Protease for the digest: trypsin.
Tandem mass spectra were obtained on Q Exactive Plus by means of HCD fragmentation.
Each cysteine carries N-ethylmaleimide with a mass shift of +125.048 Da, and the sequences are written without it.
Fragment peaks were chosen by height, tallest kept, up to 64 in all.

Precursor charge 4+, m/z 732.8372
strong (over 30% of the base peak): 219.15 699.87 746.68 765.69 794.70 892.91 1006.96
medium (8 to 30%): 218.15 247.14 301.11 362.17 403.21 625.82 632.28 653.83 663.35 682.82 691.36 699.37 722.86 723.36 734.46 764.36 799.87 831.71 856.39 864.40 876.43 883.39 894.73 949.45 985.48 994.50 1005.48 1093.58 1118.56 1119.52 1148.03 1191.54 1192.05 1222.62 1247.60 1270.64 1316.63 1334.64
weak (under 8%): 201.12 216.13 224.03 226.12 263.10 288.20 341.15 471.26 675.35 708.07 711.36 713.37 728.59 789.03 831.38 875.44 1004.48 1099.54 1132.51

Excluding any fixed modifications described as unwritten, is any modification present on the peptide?
None to report.

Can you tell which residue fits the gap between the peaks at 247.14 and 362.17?
Taking the difference yields 115.03, in agreement with aspartate (D), residue mass 115.03.

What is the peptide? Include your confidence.
VFDGQSGPQDLGEAYRPLNHDGGDGGNR
Probability correct: 0.99

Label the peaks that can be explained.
{"a2": 219.15, "int(PQ)": 226.12, "b2": 247.14, "int(FD)": 263.10, "int(DGQ)": 301.11, "int(PQD)": 341.15, "b3": 362.17, "y4": 403.21, "y7": 632.28, "y13 2+": 682.82, "y27 4+": 708.07, "prec-NH3 4+": 728.59, "y21 3+": 746.68, "y14 2+": 764.36, "y22 3+": 765.69, "y23 3+": 794.70, "y15 2+": 799.87, "y25 3+": 856.39, "y16 2+": 864.40, "y17 2+": 892.91, "y26 3+": 894.73, "y18 2+": 949.45, "y19 2+": 1006.96, "y21 2+": 1119.52, "y22 2+": 1148.03, "y23 2+": 1191.54, "y23 2+ isotope": 1192.05}